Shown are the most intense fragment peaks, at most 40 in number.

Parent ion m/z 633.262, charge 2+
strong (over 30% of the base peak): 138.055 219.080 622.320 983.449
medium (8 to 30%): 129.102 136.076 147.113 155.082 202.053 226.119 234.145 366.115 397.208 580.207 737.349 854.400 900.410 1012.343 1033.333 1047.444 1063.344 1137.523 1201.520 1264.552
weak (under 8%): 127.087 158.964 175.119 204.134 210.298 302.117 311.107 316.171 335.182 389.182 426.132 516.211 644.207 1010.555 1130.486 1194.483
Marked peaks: y1 +K 147.11; y2 +S 234.15; y3 +Y 397.21; y5 +PQ 622.32; y6 +D 737.35; y7 +Y 900.41; y8 +M(ox) 1047.44; y9 +M(ox) 1194.48; b2 +AM(ox) 219.08; b3 +M(ox) 366.12; b5 +YD 644.21; y1-H2O 129.10; y8-CH4SO 983.45; y9-CH4SO 1130.49; b2-CH4SO 155.08; b3-CH4SO 302.12; b5-CH4SO 580.21; internal PQ 226.12; internal M(ox)Y 311.11; internal PQY 389.18; internal M(ox)YD 426.13; immonium Y 136.08
Candidate peptides:
1) AM(ox)M(ox)YDPQYSK 99%
Chemical formula: C54H80N12O19S2 | Explained intensity: 62% | Bonds covered: 8 of 9 | Protein: DUF373 family protein (NVIE_017130, A0A060HR39) | Location: 175-184 | Taxon: Nitrososphaera viennensis | Neutral mass: 1264.509 Da | Residues the ladder does not order: P6-Q7

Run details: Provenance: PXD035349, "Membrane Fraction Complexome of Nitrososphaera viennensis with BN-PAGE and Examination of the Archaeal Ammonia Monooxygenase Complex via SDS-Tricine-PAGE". Material from Nitrososphaera viennensis EN76 was analysed. Sample details: strain: EN76; material: membrane fraction; medium: freshwater medium with ammonium chloride and pyruvate; setting: continuous bioreactor culture; extract: n-dodecyl-beta-D-maltoside solubilised membrane proteins, gel bands. Cleaved with trypsin. MS instrument: Q Exactive HF. Multiply charged fragments may be listed at their singly charged m/z, since the data were charge-deconvoluted.